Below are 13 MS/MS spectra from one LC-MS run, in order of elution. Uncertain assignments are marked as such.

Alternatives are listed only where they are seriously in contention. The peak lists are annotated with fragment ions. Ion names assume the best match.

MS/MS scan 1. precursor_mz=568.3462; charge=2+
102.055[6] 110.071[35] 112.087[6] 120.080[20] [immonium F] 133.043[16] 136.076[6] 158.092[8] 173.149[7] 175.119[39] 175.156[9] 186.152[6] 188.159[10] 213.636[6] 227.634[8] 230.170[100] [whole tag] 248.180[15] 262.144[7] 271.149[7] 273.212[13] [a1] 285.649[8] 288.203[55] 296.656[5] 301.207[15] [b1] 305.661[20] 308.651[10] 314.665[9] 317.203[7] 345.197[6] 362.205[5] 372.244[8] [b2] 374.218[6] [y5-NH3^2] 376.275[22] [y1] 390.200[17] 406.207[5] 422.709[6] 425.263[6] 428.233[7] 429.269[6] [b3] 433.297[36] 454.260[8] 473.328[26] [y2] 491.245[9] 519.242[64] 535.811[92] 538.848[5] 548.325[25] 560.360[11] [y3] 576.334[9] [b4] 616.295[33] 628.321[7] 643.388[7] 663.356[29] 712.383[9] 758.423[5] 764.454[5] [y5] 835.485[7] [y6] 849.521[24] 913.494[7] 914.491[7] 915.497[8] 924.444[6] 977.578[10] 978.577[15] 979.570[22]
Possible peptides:
1. (tmt)-AAGFSPK(tmt): 0.80

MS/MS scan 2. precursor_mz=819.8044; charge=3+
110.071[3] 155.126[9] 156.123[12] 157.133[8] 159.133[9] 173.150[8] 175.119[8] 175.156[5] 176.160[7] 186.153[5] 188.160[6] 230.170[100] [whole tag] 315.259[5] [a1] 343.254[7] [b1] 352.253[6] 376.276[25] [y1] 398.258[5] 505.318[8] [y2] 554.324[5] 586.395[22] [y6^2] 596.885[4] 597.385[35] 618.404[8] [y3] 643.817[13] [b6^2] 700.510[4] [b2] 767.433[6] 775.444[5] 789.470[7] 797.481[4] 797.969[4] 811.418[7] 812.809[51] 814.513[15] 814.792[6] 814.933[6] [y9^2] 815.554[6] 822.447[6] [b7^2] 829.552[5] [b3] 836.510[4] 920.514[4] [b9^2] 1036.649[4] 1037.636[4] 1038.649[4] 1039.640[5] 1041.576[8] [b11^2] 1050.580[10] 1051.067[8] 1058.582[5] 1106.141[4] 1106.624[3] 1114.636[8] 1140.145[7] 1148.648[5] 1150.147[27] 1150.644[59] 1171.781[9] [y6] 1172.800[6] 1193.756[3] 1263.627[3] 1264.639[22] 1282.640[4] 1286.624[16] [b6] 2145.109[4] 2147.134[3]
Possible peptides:
1. (tmt)-LK(tmt)EC(cam)C(cam)DK(tmt)PVLEK(tmt) with a sodium ion in place of a proton (+21.982 Da); the site is not settled: 0.90

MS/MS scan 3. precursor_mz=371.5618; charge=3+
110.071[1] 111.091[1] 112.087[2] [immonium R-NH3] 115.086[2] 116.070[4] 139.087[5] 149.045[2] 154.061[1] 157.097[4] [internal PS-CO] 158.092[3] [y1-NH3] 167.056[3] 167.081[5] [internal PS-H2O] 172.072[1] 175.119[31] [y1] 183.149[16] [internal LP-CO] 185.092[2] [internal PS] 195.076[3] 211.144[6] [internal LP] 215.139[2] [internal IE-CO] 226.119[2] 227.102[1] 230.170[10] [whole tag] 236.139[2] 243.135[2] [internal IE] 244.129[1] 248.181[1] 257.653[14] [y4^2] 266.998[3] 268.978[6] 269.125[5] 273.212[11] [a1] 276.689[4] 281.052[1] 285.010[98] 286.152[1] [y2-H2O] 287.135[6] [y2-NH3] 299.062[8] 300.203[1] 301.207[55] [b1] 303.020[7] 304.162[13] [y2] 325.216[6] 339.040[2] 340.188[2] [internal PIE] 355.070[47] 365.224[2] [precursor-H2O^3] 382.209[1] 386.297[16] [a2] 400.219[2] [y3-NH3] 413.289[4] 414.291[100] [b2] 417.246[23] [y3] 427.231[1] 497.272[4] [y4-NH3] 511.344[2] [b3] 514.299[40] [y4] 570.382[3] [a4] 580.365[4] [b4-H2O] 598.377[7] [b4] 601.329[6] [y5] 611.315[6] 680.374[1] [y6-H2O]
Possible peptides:
1. (tmt)-ALPSPIER with an M+1 precursor: 0.99

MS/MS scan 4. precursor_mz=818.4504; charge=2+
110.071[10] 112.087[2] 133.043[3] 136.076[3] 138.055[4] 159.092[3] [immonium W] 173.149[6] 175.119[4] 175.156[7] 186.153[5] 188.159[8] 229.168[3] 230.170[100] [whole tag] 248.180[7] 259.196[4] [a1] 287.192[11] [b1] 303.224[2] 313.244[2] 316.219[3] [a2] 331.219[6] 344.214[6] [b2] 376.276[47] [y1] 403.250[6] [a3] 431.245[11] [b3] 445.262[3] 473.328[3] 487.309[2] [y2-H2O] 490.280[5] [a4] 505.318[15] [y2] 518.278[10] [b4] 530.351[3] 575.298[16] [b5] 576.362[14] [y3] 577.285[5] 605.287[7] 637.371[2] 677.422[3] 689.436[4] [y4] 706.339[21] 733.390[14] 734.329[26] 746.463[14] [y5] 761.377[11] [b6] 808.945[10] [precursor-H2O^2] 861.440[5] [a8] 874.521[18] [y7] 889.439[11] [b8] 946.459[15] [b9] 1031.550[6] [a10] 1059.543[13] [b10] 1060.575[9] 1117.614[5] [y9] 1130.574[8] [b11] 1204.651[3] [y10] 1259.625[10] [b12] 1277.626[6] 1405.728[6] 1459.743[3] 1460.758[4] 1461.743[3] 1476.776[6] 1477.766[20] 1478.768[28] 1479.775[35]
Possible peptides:
1. (tmt)-GGSSGWGAGLAEK(tmt) with an M+1 precursor: 0.99

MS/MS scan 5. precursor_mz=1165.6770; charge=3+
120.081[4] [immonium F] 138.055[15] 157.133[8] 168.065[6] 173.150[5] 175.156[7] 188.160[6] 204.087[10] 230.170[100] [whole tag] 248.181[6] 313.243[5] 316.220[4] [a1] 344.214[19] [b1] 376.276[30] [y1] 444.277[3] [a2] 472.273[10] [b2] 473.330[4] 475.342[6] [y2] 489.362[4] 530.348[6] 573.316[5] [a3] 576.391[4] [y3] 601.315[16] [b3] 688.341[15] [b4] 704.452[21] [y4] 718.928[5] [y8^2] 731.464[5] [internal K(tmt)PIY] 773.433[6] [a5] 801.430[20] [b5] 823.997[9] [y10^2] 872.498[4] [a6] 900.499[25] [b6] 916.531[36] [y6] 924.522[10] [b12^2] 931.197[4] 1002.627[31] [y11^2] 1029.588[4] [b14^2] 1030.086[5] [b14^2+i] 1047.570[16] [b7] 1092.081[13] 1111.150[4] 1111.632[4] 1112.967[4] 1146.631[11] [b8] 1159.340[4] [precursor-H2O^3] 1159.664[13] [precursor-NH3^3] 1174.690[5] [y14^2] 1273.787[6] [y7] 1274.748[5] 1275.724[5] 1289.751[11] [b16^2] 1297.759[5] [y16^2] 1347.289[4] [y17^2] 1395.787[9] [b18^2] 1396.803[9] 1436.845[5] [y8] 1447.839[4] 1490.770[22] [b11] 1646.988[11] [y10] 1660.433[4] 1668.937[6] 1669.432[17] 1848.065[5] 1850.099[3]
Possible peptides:
1. (tmt)-NQESLVFVQTDK(tmt)PIYK(tmt)PDQTVK(tmt) with an M+1 precursor: 0.99

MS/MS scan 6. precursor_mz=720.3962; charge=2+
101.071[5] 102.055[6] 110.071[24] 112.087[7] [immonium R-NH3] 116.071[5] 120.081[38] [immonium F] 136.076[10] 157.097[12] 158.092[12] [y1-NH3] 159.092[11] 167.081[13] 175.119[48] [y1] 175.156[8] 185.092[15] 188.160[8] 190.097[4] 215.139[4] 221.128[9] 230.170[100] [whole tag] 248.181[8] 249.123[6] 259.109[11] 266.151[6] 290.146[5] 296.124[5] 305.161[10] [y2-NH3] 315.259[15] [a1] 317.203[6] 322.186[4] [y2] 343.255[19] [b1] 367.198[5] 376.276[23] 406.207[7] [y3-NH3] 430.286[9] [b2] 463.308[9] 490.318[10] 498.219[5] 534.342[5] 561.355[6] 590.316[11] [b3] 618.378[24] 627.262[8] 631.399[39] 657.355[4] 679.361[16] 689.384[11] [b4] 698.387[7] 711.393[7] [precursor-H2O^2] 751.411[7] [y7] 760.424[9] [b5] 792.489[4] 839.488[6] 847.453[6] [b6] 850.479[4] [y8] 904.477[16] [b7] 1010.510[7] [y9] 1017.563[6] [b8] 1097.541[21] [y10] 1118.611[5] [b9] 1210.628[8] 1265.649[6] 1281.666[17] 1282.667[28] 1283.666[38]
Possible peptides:
1. (tmt)-LSC(cam)VASGLTFR: 0.75

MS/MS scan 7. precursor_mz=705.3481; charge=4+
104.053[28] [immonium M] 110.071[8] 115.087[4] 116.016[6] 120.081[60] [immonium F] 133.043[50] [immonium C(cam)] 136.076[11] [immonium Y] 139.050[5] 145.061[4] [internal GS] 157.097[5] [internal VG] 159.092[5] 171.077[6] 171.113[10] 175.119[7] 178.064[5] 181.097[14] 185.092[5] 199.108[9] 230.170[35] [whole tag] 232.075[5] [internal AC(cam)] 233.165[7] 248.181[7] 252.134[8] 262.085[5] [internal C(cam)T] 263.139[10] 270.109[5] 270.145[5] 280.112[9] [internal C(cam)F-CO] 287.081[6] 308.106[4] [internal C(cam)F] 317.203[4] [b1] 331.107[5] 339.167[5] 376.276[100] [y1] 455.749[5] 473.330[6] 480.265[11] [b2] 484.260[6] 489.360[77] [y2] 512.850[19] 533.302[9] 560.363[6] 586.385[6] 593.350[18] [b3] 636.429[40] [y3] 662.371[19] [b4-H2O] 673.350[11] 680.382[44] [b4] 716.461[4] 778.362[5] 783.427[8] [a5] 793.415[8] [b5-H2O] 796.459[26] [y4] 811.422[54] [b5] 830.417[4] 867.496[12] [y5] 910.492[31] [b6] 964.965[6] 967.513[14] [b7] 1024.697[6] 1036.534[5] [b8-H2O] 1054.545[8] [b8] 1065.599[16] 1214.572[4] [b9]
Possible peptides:
1. (tmt)-SYLSMVGSC(cam)C(cam)TSSSP(ox)TAC(cam)FLK(tmt) with an M+1 precursor: 0.90

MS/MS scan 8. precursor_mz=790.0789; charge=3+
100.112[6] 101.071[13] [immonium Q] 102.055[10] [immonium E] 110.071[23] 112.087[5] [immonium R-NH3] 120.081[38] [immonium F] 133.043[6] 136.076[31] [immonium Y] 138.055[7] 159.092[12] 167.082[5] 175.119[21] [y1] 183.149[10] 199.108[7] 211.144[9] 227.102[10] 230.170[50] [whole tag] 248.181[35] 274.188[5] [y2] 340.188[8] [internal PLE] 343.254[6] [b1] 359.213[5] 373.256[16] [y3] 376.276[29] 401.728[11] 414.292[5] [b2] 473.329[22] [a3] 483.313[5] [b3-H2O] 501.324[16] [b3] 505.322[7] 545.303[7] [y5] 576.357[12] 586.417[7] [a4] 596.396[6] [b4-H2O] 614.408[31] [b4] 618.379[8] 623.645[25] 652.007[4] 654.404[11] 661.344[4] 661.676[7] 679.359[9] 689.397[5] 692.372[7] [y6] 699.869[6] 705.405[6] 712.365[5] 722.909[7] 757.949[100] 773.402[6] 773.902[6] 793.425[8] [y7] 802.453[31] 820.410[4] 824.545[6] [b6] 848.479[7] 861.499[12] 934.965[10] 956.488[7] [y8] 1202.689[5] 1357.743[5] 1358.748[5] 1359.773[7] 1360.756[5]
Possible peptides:
1. (tmt)-LASIPLESDQEYTFGN(deam)VVR: 0.98
Precursor mass error: -0.5 ppm

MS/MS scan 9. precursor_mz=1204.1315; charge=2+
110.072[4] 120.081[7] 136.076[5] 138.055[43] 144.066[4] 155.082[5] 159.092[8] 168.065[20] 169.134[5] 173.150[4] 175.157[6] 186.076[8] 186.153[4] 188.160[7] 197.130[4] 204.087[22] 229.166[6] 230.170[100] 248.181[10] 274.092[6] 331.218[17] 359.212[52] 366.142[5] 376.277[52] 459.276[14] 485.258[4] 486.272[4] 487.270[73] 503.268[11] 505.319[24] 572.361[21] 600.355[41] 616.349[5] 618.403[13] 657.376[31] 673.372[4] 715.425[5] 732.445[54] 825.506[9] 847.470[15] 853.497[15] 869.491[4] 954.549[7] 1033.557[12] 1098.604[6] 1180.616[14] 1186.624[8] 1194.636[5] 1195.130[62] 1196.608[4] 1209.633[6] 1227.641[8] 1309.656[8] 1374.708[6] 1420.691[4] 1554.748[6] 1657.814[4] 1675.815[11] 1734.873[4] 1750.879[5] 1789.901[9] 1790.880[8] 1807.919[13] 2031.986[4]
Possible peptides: not identified

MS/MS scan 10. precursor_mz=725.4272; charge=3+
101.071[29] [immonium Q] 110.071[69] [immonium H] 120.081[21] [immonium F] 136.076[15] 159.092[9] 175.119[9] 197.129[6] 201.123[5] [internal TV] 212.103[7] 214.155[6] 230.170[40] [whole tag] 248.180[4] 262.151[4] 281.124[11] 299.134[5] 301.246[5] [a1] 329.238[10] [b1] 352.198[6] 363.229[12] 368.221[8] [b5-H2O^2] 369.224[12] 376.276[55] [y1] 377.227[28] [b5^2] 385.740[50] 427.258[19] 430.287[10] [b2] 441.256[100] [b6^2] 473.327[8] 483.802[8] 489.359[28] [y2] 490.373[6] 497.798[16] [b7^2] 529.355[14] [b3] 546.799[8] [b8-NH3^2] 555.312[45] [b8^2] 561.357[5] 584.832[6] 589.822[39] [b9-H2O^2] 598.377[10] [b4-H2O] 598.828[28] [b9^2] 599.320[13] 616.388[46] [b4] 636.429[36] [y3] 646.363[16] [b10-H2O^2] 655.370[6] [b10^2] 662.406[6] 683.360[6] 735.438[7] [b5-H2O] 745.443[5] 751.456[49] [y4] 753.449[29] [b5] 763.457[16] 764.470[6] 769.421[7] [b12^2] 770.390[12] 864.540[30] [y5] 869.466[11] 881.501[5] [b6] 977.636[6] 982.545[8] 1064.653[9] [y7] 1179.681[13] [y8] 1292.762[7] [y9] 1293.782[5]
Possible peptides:
1. (tmt)-VTVSHQIDSLIDFLK(tmt) with an M+1 precursor: 0.99

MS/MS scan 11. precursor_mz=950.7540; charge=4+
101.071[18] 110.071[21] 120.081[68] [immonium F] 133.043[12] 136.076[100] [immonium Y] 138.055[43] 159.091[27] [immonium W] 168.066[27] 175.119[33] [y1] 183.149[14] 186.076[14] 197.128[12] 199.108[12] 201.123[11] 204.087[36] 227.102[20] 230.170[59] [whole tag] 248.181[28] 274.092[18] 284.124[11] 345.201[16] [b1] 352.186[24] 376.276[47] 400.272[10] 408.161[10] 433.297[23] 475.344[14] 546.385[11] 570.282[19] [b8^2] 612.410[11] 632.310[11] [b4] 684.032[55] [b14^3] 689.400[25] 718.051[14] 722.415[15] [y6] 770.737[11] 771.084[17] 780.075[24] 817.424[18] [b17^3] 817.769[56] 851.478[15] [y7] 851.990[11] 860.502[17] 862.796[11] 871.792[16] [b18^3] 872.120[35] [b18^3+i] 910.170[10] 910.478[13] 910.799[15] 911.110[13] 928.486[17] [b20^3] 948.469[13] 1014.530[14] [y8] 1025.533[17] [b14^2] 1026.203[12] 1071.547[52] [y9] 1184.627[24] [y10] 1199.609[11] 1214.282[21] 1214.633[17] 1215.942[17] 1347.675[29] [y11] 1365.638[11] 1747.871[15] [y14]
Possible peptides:
1. (tmt)-DSAEGFFRIPPK(tmt)MDTWLYLGYEYVTALR with an M+3 precursor: 0.90

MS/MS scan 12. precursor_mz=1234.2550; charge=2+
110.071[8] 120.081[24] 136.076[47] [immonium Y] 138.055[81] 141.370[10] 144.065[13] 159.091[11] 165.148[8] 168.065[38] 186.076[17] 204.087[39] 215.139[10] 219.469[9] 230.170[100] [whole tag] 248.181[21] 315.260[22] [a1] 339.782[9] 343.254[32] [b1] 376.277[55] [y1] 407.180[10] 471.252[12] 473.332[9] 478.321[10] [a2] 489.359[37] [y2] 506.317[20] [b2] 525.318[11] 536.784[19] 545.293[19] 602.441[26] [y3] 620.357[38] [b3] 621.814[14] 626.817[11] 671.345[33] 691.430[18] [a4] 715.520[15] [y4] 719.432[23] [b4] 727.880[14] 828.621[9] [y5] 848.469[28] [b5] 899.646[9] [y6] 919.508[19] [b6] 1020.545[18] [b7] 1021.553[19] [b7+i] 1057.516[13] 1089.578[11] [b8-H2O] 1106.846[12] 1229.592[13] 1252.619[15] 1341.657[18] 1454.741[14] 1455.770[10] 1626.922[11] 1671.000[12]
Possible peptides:
1. (tmt)-LYNVEATSYALLALLLLK(tmt) with an M+1 precursor: 0.99

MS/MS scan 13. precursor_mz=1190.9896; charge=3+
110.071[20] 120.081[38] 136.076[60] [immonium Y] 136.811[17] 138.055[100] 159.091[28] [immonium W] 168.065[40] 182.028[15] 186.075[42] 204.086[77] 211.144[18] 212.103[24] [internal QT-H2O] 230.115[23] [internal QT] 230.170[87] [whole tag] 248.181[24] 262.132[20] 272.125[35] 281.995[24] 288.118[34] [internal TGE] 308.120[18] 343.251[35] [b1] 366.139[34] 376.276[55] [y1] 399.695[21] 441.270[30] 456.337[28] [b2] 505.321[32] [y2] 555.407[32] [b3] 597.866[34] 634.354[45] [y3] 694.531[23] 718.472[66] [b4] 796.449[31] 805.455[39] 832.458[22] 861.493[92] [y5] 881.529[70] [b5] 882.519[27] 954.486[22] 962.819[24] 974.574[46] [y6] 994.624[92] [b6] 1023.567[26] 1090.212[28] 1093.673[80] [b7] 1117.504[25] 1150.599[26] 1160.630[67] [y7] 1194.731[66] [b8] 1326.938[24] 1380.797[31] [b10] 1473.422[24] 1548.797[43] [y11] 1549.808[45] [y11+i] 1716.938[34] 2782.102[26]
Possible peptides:
1. (tmt)-LLVYYIVTGEQTAELVSDSVWLNIEEK(tmt) with an M+1 precursor: 0.99

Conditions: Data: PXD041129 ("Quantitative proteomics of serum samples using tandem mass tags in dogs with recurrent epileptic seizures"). The sample comes from Canis lupus. Serum proteomes of dogs were compared across four groups: healthy controls, idiopathic epilepsy with antiepileptic medication, idiopathic epilepsy without medication, and structural epilepsy. Samples were labeled with TMT six-plex and pooled with an internal standard. Experimental condition: material: serum. The sample was digested using trypsin. Instrument | Q Exactive.